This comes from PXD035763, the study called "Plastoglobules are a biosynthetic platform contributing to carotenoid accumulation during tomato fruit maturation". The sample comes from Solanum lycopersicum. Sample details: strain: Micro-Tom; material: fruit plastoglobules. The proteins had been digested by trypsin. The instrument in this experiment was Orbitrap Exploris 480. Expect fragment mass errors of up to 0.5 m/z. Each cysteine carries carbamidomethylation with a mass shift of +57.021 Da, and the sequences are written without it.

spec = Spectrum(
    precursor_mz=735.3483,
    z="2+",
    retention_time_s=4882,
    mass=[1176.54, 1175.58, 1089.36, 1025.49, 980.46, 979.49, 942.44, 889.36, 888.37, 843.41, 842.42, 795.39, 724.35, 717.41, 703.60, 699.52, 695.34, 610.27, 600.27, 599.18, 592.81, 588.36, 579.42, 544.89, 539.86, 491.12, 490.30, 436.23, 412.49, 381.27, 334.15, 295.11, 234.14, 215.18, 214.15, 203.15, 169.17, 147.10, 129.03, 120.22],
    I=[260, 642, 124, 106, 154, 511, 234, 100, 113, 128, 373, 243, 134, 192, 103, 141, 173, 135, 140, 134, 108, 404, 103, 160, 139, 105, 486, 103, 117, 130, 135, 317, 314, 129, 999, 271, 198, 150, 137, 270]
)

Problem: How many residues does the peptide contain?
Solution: Number of residues: 12.

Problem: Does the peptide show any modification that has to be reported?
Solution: Yes, modified as follows: oxidation on M2.

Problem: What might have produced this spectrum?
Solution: FM(+15.99)PVHFENAFSK
ID confidence: very strong, 99%

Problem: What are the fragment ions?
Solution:
mz,ion
147.10,y1
234.14,y2
381.27,y3
695.34,y6
842.42,y7
979.49,y8
490.30,y8²⁺
539.86,y9²⁺
1175.58,y10
588.36,y10²⁺
295.11,b2
1089.36,b9
129.03,y1-H2O
579.42,y10-H2O²⁺
610.27,b5-H2O
600.27,a5
843.41,y7 13C
980.46,y8 13C
1176.54,y10 13C

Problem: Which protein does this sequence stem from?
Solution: Caleosin (LOC101244941, A0A3Q7JD10), residues 150 to 161.